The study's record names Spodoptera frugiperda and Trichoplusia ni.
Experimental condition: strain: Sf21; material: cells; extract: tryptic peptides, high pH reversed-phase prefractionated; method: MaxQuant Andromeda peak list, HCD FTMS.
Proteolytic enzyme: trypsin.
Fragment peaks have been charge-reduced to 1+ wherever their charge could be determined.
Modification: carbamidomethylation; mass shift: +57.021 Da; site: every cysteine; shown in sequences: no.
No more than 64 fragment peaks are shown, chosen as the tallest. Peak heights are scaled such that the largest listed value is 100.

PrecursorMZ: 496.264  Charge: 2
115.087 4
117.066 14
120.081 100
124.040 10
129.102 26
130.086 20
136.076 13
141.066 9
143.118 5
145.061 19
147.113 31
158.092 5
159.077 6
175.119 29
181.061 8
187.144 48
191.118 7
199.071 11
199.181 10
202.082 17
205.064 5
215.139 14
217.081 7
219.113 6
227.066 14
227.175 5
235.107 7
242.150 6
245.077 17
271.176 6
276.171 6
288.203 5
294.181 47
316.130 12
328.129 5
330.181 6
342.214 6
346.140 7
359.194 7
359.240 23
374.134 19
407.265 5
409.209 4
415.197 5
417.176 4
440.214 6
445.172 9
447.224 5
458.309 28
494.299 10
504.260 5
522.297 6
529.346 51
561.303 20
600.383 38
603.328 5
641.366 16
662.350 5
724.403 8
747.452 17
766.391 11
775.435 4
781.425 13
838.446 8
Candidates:
  EDFAAVALR	0.99
PTMs: none | Elemental formula: C44H70N12O14 | Bond coverage: 7 of 8 | Measured neutral mass: 990.513 Da | Residues whose order the peaks leave open: E1-D2
Matched peaks: 175.12 = y1, 288.20 = y2, 359.24 = y3, 458.31 = y4, 529.35 = y5, 600.38 = y6, 747.45 = y7, 245.08 = b2, 158.09 = y1-NH3, 271.18 = y2-NH3, 342.21 = y3-NH3, 227.07 = b2-H2O, 374.13 = b3-H2O, 445.17 = b4-H2O, 217.08 = a2, 191.12 = FA-CO internal, 219.11 = FA internal, 242.15 = AAV internal, 120.08 = F immonium